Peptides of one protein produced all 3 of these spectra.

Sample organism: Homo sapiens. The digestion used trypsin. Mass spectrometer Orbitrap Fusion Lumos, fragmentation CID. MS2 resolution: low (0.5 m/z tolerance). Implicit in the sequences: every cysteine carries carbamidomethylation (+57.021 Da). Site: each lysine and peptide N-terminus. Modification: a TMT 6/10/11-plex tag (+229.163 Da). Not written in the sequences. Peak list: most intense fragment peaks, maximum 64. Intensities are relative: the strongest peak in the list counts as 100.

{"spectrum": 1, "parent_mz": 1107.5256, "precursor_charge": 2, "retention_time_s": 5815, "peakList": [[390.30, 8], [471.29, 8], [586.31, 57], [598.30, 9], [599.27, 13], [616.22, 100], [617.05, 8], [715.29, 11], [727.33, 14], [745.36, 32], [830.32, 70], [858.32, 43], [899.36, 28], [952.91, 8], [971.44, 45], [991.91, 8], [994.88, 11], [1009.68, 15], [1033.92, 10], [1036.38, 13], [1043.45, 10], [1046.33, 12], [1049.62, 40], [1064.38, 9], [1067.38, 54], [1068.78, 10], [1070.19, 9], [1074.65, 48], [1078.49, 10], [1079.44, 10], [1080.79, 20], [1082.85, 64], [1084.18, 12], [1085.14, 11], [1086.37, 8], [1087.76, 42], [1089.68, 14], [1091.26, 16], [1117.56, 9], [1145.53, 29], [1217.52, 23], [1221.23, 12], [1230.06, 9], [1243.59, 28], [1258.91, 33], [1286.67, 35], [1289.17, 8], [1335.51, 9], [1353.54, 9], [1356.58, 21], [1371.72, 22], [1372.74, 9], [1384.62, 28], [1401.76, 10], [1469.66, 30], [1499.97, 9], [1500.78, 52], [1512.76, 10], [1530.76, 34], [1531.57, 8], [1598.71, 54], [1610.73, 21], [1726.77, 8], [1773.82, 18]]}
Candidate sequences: {"LGADEDS(ph)FVILEPETNR": "99%"}
Identified fragments:
390.30 → y_3
471.29 → b_3
586.31 → b_4
598.30 → y_5-H2O
599.27 → y_5-NH3
616.22 → y_5
617.05 → y_5 iso1
715.29 → b_5
727.33 → y_6-H2O
745.36 → y_6
830.32 → b_6
858.32 → y_7
899.36 → b_7-H3PO4
971.44 → y_8
1145.53 → b_9-H3PO4
1217.52 → y_10
1243.59 → b_9
1286.67 → y_11-H3PO4
1356.58 → b_10
1371.72 → b_11-H3PO4
1372.74 → b_11-H3PO4 iso1
1384.62 → y_11
1401.76 → y_12-H3PO4
1469.66 → b_11
1500.78 → b_12-H3PO4
1530.76 → y_13-H3PO4
1531.57 → y_13-H3PO4 iso1
1598.71 → b_12
1610.73 → y_13-H2O
1773.82 → y_16-H3PO4

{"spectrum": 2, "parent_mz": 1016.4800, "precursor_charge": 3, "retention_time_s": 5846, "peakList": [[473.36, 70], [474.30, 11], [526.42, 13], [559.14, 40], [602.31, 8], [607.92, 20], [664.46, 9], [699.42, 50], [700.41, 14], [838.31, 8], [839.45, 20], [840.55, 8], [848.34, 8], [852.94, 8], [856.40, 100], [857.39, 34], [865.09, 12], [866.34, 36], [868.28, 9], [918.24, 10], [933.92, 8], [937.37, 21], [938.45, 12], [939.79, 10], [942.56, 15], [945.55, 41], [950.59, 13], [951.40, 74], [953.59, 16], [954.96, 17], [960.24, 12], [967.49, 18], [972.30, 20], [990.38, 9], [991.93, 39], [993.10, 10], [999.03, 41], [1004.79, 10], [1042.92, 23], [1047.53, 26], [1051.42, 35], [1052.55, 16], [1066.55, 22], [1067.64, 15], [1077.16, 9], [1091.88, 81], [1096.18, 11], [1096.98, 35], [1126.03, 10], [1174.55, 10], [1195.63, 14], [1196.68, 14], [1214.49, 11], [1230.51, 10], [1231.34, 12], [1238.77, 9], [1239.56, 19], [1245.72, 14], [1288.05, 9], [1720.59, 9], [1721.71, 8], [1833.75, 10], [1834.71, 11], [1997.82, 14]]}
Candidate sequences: {"LSEPSLPIEDS(ph)QDLYNAS(ph)PEPK": "98%"}
Identified fragments:
473.36 → y_2
474.30 → y_2 iso1
526.42 → y_7^2+
559.14 → b_3
602.31 → y_3
607.92 → y_8^2+
664.46 → y_9^2+
699.42 → y_4
700.41 → y_4 iso1
839.45 → y_6-H3PO4
840.55 → y_6-H3PO4 iso1
848.34 → y_5-H2O
856.40 → b_6
857.39 → b_6 iso1
866.34 → y_5
868.28 → b_14-H3PO4^2+
937.37 → y_6
938.45 → y_6 iso1
942.56 → y_14-H3PO4^2+
953.59 → b_7 or y_7-H3PO4
999.03 → b_15^2+
1042.92 → b_17-H3PO4^2+
1051.42 → y_7
1052.55 → y_7 iso1
1066.55 → b_8
1067.64 → b_8 iso1
1091.88 → b_17^2+
1126.03 → b_18-H3PO4^2+
1174.55 → b_19-H3PO4^2+
1195.63 → b_9
1196.68 → y_18^2+
1214.49 → y_8
1239.56 → b_20-H3PO4^2+
1288.05 → b_20^2+ or b_21-H3PO4^2+
1720.59 → y_12-NH3 or b_13
1833.75 → b_14
1834.71 → b_14 iso1

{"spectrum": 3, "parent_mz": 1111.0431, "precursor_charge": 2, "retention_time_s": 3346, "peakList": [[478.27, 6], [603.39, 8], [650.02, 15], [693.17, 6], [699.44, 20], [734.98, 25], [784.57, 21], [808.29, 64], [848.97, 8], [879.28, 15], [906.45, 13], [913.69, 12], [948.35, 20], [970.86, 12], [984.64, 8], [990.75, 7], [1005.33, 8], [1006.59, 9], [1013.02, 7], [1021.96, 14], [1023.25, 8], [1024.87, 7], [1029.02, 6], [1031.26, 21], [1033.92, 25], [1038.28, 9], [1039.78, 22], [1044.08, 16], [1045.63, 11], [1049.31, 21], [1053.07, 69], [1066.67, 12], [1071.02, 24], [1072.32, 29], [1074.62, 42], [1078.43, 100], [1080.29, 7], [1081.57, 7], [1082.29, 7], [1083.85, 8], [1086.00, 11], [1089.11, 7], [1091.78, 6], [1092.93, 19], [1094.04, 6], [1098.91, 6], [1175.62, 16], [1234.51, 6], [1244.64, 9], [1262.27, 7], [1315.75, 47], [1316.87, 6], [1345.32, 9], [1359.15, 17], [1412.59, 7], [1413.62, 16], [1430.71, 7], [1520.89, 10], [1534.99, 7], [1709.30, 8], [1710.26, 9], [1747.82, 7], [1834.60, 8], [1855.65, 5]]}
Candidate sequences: {"FTSQDAS(ph)TPASSELNK": "85%", "FTSQDAST(ph)PASSELNK": "10%"}
Localization is not certain.
Identified fragments (first sequence):
478.27 → b_2
603.39 → y_3
693.17 → b_4
808.29 → b_5
879.28 → b_6
906.45 → y_6
948.35 → b_7-H3PO4
1049.31 → b_8-H3PO4
1074.62 → y_8
1175.62 → y_9
1244.64 → y_10-H3PO4 or b_9
1315.75 → y_11-H3PO4
1316.87 → y_11-H3PO4 iso1
1413.62 → y_11
1430.71 → y_12-H3PO4
1747.82 → b_15-H3PO4

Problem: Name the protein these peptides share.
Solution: Claspin (CLSPN, Q9HAW4).

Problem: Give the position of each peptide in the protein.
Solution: LGADEDSFVILEPETNR (510-526), LSEPSLPIEDSQDLYNASPEPK (829-850), FTSQDASTPASSELNK (948-963).

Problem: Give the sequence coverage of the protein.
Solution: 4% of the sequence (55 out of 1339 residues).